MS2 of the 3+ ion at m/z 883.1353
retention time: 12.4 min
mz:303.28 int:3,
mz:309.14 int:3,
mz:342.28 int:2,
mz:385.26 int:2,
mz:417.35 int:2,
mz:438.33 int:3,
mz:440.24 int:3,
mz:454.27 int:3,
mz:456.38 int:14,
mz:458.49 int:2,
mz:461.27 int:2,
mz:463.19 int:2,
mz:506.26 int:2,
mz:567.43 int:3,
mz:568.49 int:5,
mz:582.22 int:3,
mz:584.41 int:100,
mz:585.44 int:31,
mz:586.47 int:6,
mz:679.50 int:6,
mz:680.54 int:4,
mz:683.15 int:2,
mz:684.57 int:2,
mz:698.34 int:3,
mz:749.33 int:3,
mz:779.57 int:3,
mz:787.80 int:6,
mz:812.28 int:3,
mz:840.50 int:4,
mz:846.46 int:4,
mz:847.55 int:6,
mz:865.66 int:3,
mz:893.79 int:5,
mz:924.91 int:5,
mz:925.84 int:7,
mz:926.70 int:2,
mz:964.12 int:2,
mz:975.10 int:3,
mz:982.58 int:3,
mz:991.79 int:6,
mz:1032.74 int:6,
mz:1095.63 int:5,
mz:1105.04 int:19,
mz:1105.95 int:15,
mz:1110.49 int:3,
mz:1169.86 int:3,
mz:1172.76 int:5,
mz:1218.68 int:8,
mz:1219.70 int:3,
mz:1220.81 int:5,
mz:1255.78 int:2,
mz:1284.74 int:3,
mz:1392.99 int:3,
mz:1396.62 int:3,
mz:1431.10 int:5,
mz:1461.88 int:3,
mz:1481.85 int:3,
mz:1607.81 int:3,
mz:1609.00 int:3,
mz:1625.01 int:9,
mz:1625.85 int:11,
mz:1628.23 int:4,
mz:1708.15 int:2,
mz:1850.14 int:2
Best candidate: DVPKPMPQPIDSSSPFPKDPALRK
Match confidence: high, 90%
Calculated monoisotopic mass: 2646.3840 Da
Precursor mass error: +0.0 ppm
Share of listed intensity explained: 51%
Backbone bonds with an ion: 8 of 23
Organism: Rattus norvegicus
Measured neutral mass: 2646.384 Da
Order taken from the database: D1-K4, P5-Q8, P9-D11, S14-F16, P17-K18, P20-L22, R23-K24
What each peak is:
303.28	y(2)
584.41	y(5)
924.91	y(8)
463.19	y(8)++
1255.78	y(11)
1105.04	y(20)++
440.24	b(4)
893.79	b(8)
1218.68	b(11)
1392.99	b(13)
975.10	b(18)++
1032.74	b(19)++
567.43	y(5)-NH3
1461.88	b(14)-H2O
865.66	a(8)
585.44	y(5) 13C
1219.70	b(11) 13C

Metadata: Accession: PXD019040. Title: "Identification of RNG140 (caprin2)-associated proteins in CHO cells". Taxon: Rattus norvegicus. Sample conditions: strain: CHO; material: cells; genotype: stable expression of RNG140-GFP; treatment: anti-GFP immunoprecipitation; extract: immunoprecipitate, in-gel trypsin digest. Protein digestion was performed with trypsin. These spectra were measured on LTQ Orbitrap Elite. The fragment scans are low resolution (about ±0.5 m/z).